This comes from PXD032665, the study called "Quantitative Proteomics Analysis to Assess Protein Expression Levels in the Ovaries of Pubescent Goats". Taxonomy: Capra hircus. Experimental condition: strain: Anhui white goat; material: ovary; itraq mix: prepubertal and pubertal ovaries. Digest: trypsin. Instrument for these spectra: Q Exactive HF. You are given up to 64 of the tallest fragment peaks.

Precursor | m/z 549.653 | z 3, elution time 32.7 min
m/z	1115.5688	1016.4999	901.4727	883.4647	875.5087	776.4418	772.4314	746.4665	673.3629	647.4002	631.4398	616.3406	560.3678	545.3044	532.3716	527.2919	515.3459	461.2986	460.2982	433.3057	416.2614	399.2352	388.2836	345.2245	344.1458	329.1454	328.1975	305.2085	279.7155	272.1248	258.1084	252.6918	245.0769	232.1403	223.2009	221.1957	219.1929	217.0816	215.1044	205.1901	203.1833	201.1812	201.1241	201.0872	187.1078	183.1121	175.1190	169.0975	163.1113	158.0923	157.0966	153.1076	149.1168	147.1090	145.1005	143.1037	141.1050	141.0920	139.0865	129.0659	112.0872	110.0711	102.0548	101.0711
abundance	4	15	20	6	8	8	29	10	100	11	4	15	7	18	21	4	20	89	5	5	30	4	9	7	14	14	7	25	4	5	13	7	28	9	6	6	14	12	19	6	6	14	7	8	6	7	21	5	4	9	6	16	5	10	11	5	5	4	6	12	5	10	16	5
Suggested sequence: VK[+304.2054]VDEVGAEALGR (0.99)
PTMs: an iTRAQ 8-plex tag on K2
Explained intensity: 65%
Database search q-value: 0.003
Neutral mass: 1645.937 Da
Residues the ladder does not order: V1-K2
Matched peaks: y7 = 673.3629, y4 = 416.2614, y8 = 772.4314, DE internal = 245.0769, y1 = 175.1190, b2 = 532.3716, b2-17 = 515.3459, y9 = 901.4727, VD internal = 215.1044, y5 = 545.3044, immonium E = 102.0548, y10 = 1016.4999, y6 = 616.3406, VDE internal = 344.1458, GAEA internal = 329.1454, GAE internal = 258.1084, DE-28 internal = 217.0816, GA internal = 129.0659, K[+304.2054]VD internal = 647.4002, b4 = 746.4665, y2 = 232.1403, y1-17 = 158.0923, K[+304.2054]VDE internal = 776.4418, AE internal = 201.0872, b5 = 875.5087, y3 = 345.2245, y3-17 = 328.1975, VD-28 internal = 187.1078, VG internal = 157.0966, y9-18 = 883.4647, GA-28 internal = 101.0711, AEA internal = 272.1248, immonium R-17 = 112.0872, y11 = 1115.5688, b3 = 631.4398, y5-18 = 527.2919, y4-17 = 399.2352